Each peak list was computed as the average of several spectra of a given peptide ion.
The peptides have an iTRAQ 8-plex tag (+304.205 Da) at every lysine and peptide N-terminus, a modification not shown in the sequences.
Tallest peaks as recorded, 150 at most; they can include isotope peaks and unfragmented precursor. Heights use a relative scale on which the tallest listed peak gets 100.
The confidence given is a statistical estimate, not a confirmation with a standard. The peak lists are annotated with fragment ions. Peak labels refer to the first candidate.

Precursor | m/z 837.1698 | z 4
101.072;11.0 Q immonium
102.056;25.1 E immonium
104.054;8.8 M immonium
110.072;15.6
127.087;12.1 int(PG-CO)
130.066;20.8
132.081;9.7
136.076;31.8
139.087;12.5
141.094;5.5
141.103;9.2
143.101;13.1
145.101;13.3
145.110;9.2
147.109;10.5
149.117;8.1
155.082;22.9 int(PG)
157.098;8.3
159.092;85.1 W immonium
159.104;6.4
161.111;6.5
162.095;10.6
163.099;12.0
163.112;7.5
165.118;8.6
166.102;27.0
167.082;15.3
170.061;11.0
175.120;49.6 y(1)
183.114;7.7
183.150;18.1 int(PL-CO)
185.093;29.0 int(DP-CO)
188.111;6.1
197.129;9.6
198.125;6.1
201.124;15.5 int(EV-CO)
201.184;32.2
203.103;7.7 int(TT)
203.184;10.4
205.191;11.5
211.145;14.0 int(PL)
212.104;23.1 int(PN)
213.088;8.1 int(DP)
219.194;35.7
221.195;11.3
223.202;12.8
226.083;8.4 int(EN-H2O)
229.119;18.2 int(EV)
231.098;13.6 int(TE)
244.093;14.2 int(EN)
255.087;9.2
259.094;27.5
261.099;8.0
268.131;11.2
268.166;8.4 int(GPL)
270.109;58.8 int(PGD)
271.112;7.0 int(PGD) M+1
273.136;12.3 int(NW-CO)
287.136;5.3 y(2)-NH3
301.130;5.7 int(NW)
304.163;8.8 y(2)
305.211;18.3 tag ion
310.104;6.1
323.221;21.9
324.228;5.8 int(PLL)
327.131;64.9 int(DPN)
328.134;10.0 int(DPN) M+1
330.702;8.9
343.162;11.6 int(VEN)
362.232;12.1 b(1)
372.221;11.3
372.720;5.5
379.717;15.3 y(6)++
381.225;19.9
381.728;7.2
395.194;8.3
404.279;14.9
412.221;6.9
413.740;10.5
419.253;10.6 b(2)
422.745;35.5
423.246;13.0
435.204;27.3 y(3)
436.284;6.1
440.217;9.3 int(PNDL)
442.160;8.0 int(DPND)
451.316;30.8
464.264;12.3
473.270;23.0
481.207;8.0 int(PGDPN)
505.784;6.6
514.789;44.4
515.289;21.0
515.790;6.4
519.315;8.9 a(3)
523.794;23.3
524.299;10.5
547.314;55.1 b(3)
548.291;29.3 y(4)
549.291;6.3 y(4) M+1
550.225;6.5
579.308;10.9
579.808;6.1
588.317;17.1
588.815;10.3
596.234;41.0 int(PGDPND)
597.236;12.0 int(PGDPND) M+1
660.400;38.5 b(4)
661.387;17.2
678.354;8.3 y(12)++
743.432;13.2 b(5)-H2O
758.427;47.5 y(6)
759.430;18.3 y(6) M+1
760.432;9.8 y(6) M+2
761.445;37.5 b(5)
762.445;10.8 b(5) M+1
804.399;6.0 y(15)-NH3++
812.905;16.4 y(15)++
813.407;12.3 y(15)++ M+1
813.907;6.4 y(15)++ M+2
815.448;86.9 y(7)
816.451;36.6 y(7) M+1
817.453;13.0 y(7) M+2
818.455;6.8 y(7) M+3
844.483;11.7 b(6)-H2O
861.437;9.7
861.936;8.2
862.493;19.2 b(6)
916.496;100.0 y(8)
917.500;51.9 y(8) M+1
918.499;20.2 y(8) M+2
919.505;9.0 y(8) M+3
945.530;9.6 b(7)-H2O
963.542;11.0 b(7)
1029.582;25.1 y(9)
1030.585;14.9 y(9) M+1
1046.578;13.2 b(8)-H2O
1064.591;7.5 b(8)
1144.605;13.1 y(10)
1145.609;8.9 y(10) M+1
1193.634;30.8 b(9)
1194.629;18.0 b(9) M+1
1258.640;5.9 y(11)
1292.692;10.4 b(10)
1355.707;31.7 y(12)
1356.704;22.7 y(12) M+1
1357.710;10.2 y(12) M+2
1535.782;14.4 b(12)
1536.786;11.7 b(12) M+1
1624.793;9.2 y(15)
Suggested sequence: GGQLTTTTEVENWPGDPNDLTGPLLMER - 99%
Mods: only the fixed ones
Chemical formula: C137[13C]7H229N38[15N]O50S
Theoretical neutral mass: 3344.6501 Da
Matched intensity: 65%
Bond coverage: 23 of 27
Organism: Escherichia coli

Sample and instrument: organism=Escherichia coli. MS/MS fragmentation: HCD.